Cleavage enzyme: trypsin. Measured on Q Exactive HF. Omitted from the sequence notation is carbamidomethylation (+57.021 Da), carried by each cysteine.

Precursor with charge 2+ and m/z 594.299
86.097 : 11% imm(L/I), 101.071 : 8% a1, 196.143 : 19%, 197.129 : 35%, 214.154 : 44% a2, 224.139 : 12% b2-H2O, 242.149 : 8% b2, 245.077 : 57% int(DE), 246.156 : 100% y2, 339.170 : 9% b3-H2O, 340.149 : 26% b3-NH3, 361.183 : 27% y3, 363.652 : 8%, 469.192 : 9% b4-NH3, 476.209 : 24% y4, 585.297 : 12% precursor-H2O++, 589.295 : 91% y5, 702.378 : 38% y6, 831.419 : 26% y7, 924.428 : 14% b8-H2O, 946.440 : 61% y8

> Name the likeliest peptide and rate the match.
* QLDEIIDDAR: 0.99

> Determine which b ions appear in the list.
b2.

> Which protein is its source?
DNA starvation/stationary phase protection protein (NMQ05_11965, A0ACD4B2L5, Microbacterium maritypicum), residues 71 to 80; the same sequence is also encoded elsewhere (other genes: 2).

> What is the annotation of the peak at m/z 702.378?
That's y6 at m/z 702.378, in other words the last 6 residues (IIDDAR), charge 1+.

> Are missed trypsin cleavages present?
No missed sites.